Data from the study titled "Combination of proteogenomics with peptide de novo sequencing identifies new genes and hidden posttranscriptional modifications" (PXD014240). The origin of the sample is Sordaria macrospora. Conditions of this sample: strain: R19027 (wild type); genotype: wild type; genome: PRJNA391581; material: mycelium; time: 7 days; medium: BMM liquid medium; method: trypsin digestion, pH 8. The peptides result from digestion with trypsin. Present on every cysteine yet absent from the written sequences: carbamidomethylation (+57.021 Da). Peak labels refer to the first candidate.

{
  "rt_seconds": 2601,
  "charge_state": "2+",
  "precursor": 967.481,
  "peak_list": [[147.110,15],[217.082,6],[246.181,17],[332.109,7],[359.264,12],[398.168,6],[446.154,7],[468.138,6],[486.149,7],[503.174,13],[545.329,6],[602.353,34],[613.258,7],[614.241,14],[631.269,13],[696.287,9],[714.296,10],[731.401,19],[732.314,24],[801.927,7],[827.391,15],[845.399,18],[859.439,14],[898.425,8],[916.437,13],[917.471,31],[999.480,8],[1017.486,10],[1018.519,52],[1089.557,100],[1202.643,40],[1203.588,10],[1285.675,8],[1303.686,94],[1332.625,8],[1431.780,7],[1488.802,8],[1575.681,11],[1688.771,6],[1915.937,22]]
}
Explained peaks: 147.110 -> y1 +K | 246.181 -> y2 +V | 359.264 -> y3 +I | 545.329 -> y5 +GE | 602.353 -> y6 +G | 731.401 -> y7 +E | 917.471 -> y8 +W | 1018.519 -> y9 +T | 1089.557 -> y10 +A | 1202.643 -> y11 +I | 1303.686 -> y12 +T | 1431.780 -> y13 +K | 1488.802 -> y14 +G | 801.927 -> y15^2 +N | 859.439 -> y16^2 +D | 217.082 -> b2 +TD | 332.109 -> b3 +D | 446.154 -> b4 +N | 503.174 -> b5 +G | 631.269 -> b6 +K | 732.314 -> b7 +T | 845.399 -> b8 +I | 916.437 -> b9 +A | 1017.486 -> b10 +T | 1575.681 -> b15 | 1688.771 -> b16 +I | 1285.675 -> y12-H2O | 486.149 -> b5-NH3 | 613.258 -> b6-H2O | 614.241 -> b6-NH3 | 714.296 -> b7-H2O | 827.391 -> b8-H2O | 898.425 -> b9-H2O | 999.480 -> b10-H2O
Matches: {"TDDNGKTIATWEGGEIVK": "very high"}
Mods: none; Molecular formula: C83H132N22O31; Calculated mass: 1932.9429 Da; Intensity explained: 91%; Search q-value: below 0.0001; Protein: Alpha-1,4 glucan phosphorylase (SMACR_09126, A0A8S8ZGG3); Order taken from the database: T1-D2, G14-E15